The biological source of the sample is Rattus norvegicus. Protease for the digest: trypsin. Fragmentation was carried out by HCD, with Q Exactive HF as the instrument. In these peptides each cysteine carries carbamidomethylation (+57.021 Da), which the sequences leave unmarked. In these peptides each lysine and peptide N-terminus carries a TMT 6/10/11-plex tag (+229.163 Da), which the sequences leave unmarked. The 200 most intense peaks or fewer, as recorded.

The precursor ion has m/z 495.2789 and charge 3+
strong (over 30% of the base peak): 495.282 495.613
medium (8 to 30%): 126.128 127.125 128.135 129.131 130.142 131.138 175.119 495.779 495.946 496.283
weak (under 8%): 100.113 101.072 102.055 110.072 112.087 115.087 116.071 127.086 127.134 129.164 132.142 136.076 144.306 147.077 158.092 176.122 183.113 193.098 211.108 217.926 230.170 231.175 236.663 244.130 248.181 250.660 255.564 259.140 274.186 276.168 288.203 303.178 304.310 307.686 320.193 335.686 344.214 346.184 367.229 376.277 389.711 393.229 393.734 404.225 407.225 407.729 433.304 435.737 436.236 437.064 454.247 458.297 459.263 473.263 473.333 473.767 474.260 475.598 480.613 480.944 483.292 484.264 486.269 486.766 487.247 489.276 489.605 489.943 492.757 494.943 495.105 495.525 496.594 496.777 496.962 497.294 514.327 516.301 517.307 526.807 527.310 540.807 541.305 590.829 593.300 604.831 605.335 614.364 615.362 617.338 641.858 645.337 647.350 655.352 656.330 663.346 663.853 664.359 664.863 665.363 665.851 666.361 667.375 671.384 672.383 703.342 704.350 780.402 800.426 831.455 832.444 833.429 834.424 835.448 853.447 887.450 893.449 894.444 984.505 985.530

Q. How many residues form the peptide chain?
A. Its length is 11 residues.

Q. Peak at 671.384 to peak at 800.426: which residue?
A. The gap amounts to 129.042; the matching residue is glutamate (E) at residue mass 129.043.

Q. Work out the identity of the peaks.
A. immonium Q (101.072), immonium E (102.055), immonium R-NH3 (112.087), reporter (126.128), reporter (127.125), reporter (127.134), reporter (128.135), reporter (129.131), reporter (130.142), reporter (131.138), reporter iso1 (132.142), y(1)-NH3 (158.092), y(1) (175.119), y(1) iso1 (176.122), whole tag (230.170), whole tag iso1 (231.175), b(2) 2+ (250.660), y(2)-NH3 (259.140), y(2) (276.168), y(5) 2+ (307.686), b(1) (344.214), y(3) (404.225), b(5) 2+ (407.225), b(5) 2+ iso1 (407.729), b(6) 2+ (435.737), b(6) 2+ iso1 (436.236), b(2)-NH3 (483.292), b(7) 2+ (484.264), precursor-H2O 3+ (489.276), precursor-NH3 3+ (489.605), precursor-NH3 3+ iso1 (489.943), y(9) 2+ (492.757), y(4) (517.307), b(8) 2+ (540.807), b(8) 2+ iso1 (541.305), b(9) 2+ (604.831), b(9) 2+ iso1 (605.335), y(5) (614.364), y(5) iso1 (615.362), b(10) 2+ (655.352), b(4)-NH3 (667.375), y(6) (671.384), y(6) iso1 (672.383), y(7) (800.426), b(6)-NH3 (853.447), y(8) (887.450), y(9) (984.505)

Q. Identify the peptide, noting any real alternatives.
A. NRPSEGPLQTR [0.99]

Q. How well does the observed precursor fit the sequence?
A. From the calculated m/z, 495.2775, an error of +2.9 ppm follows.

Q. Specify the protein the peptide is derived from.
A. Clathrin heavy chain 1 (Cltc, P11442), residues 573 to 583.

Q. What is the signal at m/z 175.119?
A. m/z 175.119 is assigned as y(1), that is, the last residue (R), charge 1+.

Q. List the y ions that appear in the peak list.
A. y1, y2, y3, y4, y5, y6, y7, y8 and y9.